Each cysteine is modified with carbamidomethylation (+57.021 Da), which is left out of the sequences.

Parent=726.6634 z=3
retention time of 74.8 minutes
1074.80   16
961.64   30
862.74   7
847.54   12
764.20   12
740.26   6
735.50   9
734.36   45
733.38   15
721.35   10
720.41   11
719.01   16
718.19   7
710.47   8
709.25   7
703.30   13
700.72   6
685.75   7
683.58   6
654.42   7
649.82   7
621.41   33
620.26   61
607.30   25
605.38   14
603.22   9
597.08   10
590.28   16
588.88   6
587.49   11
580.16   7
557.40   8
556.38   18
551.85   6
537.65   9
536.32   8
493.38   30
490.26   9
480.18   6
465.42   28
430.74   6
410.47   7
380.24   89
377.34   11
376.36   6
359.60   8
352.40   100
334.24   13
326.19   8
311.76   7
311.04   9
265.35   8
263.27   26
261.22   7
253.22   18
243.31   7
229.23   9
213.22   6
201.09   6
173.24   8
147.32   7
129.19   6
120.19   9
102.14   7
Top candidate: EYFGGFGEVESIELPM(+15.99)DNK with an M+1 precursor
Conf.: low, 40%
Runners-up: DFNM(+15.99)TGWAYKTIEDDDLK [very low, 25%]
Ions assigned, taking the likeliest candidate: 261.22 y2; 376.36 y3; 620.26 y5; 733.38 y6; 710.47 y12^2; 493.38 b9^2; 129.19 y1-18; 603.22 y5-17; 587.49 y10-18^2; 536.32 b5-18; 740.26 b7-18; 102.14 a1; 720.41 parent-18^3; 120.19 F immonium

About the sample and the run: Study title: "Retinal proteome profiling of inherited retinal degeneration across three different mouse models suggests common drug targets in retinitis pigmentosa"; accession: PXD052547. Taxon: Mus musculus. Recorded for this sample: material: retina; genotype: RhoP23H/WT heterozygous; health: retinitis pigmentosa model (autosomal dominant). Proteins were digested with trypsin. Recorded with HCD fragmentation (instrument: Orbitrap Fusion Lumos). Fragment masses are of low resolution, good to about 0.5 m/z.